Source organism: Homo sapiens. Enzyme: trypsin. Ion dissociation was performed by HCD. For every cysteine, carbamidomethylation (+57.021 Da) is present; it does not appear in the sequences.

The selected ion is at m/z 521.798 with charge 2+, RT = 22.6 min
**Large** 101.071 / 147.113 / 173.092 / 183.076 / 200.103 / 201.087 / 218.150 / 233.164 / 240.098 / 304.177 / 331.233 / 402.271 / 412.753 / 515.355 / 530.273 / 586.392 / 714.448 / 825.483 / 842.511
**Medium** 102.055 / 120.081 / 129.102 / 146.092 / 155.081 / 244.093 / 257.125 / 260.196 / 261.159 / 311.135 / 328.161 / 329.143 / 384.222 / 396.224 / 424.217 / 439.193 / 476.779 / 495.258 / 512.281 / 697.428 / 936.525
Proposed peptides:
1. AQ(deam)QQAIALAK 55%
2. AQQQAIALAK via the M+1 peak 40%
Source protein: Thyroglobulin (TG, P01266)
Position in protein: 2429-2438
Species: Homo sapiens
What each peak is for the leading candidate:
- y_1, 147.113
- y_2, 218.150
- y_3, 331.233
- y_4, 402.271
- y_5, 515.355
- y_6, 586.392
- y_7, 714.448
- y_8, 842.511
- b_2, 201.087
- b_3, 329.143
- y_1-H2O, 129.102
- y_7-NH3, 697.428
- y_8-NH3, 825.483
- b_2-H2O, 183.076
- b_3-H2O, 311.135
- b_4-H2O, 439.193
- a_2, 173.092
- int. QA, 200.103
- int. QQ, 257.125
- int. QQA, 328.161
- int. QAIA, 384.222
- imm Q, 101.071